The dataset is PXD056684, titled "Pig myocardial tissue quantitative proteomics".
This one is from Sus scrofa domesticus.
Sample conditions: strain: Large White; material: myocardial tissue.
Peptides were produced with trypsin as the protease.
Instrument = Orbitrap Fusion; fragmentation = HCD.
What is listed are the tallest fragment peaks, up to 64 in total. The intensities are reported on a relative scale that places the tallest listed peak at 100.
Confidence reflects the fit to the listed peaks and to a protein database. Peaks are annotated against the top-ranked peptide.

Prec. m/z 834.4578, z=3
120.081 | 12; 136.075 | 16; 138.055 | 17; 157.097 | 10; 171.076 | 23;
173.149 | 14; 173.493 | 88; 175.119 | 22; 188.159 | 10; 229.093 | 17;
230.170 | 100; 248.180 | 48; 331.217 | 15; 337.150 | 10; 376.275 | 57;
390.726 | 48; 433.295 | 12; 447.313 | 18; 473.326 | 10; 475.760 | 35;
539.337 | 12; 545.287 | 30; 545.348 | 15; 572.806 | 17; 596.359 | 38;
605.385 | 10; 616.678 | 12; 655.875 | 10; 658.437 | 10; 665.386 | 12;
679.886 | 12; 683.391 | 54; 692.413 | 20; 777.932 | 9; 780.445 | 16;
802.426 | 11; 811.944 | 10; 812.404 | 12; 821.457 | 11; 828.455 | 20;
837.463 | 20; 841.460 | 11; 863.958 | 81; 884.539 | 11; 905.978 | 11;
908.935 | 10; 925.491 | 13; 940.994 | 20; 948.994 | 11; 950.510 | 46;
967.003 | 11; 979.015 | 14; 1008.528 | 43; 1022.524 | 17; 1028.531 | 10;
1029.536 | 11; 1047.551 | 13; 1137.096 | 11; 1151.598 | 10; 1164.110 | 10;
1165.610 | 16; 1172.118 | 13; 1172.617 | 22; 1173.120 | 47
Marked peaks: 376.275 = y1 | 447.313 = y2 | 605.385 = y4 | 692.413 = y5 | 821.457 = y6 | 1047.551 = y8 | 572.806 = y9++ | 979.015 = y18++ | 1029.536 = y19++ | 331.217 = b1 | 545.348 = b3 | 658.437 = b4 | 948.994 = b17++ | 884.539 = b6-NH3 | 828.455 = parent-H2O+++ | 230.170 = whole tag
Suggested sequence: [TMT6plex]-TLTISRPASSGGPPEESSAAK[TMT6plex] (prob. 99%)
Explained intensity: 25% | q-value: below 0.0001 | Observed mass: 2500.352 Da | Order taken from the database: S5-G12, P14-E15, S18-A19